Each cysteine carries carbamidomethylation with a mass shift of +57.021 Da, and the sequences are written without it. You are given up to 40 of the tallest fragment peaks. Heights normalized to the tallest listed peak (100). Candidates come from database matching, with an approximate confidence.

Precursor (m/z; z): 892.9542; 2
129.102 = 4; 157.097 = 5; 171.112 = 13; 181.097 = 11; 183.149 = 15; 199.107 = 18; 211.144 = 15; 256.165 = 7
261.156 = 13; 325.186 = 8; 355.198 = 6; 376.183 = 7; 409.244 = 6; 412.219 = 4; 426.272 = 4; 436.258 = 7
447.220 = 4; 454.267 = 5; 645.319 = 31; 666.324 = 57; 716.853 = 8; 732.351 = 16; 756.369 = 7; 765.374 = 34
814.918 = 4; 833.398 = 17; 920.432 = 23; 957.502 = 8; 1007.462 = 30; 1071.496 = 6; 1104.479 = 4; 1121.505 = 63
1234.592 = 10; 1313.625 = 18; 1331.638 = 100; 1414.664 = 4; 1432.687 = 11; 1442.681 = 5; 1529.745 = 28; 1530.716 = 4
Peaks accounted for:
1331.64,y14
1121.51,y12
666.32,y14++
765.37,y16++
645.32,y7
1007.46,y11
1529.75,y16
920.43,y10
1313.63,y14-H2O
199.11,int PT
833.40,y9
732.35,y8
211.14,int PI
183.15,int PI-CO
261.16,y3
171.11,int PT-CO
1432.69,y15
181.10,int PT-H2O
1234.59,y13
325.19,int PIN
716.85,y15++
756.37,y16-H2O++
436.26,b5-H2O
256.17,b3
376.18,y4
409.24,int PTPI
355.20,int GVPT
157.10,b2
454.27,b5
129.10,a2
447.22,y5
426.27,a5
412.22,int PINS
1104.48,y12-NH3
Best match: VGVPTPINSSTSPTAN[Deamidated]GGK
Estimated probability: 0.99
Mods: deamidation on N16; Elemental formula: C75H125N21O29; Monoisotopic mass: 1783.8952 Da; Share of listed intensity explained: 95%; Bonds covered: 14 of 18; Taxon: Sordaria macrospora; Neutral mass: 1783.894 Da; Stretches of unproven order: V1-G2, P13-T14, G17-K19

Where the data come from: Biological source: Sordaria macrospora. Sample conditions: strain: R19027 (wild type); genotype: wild type; genome: PRJNA391581; material: mycelium; time: 7 days; medium: BMM liquid medium; method: trypsin digestion, pH 8. The digest was prepared with trypsin.